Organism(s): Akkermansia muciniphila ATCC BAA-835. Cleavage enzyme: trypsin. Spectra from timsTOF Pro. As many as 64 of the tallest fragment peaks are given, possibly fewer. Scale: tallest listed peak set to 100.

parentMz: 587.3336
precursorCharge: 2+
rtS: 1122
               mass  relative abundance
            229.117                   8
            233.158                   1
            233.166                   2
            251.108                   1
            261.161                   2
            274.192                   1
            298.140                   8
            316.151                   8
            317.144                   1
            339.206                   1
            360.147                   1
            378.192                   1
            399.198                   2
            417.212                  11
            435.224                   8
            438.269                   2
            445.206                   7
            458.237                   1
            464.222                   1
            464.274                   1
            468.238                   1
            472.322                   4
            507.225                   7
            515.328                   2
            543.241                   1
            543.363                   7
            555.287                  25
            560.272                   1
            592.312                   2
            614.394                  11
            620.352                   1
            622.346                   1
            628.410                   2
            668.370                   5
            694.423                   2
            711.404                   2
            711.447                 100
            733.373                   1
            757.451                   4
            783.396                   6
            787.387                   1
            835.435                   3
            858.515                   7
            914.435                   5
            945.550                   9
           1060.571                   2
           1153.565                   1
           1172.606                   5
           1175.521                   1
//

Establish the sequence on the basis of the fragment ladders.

The 2+ precursor at m/z 587.3336 corresponds to a neutral mass of 1172.653 Da.

Here is the y series, read from the C-terminus and starting from water plus a proton (19.018):
y 472.322: +453.304 = a stretch of undetermined residues
y 543.363: +71.041 = A
y 614.394: +71.031 = A
y 711.447: +97.053 = P
y 858.515: +147.068 = F
y 945.550: +87.035 = S
y 1060.571: +115.021 = D
Gap between the last y ion and the whole peptide (MH+): 113.09 = L/I

b-ion series, N-terminus onward, starting at 1.007 (a proton):
b2 229.117: +228.110 = a mass that would fit D + L/I, or E + V, or M + P
b3 316.151: +87.034 = S
b5 560.272: +244.121 = a mass that would fit F + P, or L/I + M

Partial sequence: LDSFPAA[453.304 Da]. Each L may be isoleucine.

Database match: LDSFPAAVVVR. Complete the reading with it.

453.304 Da is VVVR, whose residues add up to 453.306.
Peptide mass: 1172.655 Da (calculated).

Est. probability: 0.99
Fragment matches: 472.322 y4; 543.363 y5; 614.394 y6; 711.447 y7; 858.515 y8; 945.550 y9; 1060.571 y10; 229.117 b2; 316.151 b3; 560.272 b5; 694.423 y7-NH3; 464.274 y9-H2O++; 298.140 b3-H2O; 445.206 b4-H2O; 783.396 b8-H2O; 438.269 PAAVV internal
Probably mixed in: FLMDIPPADR, 2+, precursor 587.80. Ions: 261.161 b2; 458.237 y4; 507.225 b4; 555.287 y5; 668.370 y6; 914.435 y8